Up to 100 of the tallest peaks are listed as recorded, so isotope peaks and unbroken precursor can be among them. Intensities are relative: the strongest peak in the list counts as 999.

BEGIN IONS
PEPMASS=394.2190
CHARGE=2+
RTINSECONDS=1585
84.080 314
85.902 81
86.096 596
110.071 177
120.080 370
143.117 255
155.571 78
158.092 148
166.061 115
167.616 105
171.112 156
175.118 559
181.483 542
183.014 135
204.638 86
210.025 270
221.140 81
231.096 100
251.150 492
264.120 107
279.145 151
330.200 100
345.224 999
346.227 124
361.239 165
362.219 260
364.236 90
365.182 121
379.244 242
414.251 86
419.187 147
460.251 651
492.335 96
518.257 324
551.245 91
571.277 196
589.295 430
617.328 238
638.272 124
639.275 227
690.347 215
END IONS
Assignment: GLVVEDR [very likely]
Chemical formula: C33H58N10O12; Monoisotopic mass: 786.4236 Da; Precursor error: -0.2 ppm; Share of listed intensity explained: 25%; Source protein: Eukaryotic translation initiation factor 3 subunit H (EIF3H, O15372); Location: 69-75; Organism: Homo sapiens; Peptide ends: one end was not made by the enzyme
Peak labels:
86.10 imm. L/I
143.12 a2
158.09 y1-17
171.11 b2
175.12 y1
419.19 y3
518.26 y4
617.33 y5

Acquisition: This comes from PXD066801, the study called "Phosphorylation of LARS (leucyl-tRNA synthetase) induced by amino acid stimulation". In terms of species, the sample is from Homo sapiens. The study asks which post-translational modifications leucyl-tRNA synthetase (LARS) acquires when cells are stimulated with amino acids, linked to its lysosomal, mTORC1-activating role. FLAG-tagged LARS expressed in HEK293T cells was affinity-purified after 24 h amino acid starvation or after 1 h amino acid restimulation, and the LARS gel band was analysed for phosphorylation. The sample: strain: HEK293T; material: cells; genotype: overexpression of FLAG-tagged LARS; extract: anti-FLAG affinity purification, in-gel digest of LARS band. Protein cleavage by trypsin. The peptides were measured on Orbitrap Eclipse.